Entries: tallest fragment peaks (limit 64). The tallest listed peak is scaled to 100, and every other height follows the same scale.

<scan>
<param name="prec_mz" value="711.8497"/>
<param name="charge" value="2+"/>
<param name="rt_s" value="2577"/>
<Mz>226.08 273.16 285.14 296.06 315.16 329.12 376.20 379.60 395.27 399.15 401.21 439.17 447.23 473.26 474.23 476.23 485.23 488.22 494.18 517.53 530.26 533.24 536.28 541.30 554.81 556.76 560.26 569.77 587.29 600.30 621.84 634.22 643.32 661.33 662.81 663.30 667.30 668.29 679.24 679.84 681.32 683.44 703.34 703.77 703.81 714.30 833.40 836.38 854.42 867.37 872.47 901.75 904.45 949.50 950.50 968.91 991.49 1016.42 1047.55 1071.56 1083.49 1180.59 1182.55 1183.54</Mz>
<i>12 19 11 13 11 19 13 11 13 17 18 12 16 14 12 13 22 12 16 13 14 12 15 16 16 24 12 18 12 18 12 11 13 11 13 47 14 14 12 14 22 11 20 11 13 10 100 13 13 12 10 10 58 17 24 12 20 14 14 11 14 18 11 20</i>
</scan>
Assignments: y6 at 663.30, y8 +AV at 833.40, y9 +A at 904.45, y10 +S at 991.49, y11²⁺ +F at 569.77, b8 at 661.33, b8-H2O at 643.32, precursor-NH3²⁺ at 703.34
Best hit: GGVAFSAAVQDASSR
Certainty: 90%
PTMs: none | Monoisotopic mass: 1421.6899 Da | Error: -3.6 ppm | Intensity explained: 27% | Measured neutral mass: 1421.685 Da

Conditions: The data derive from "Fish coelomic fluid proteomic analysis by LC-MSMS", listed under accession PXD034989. Proteolysis: trypsin. Note that the instrument was timsTOF Pro.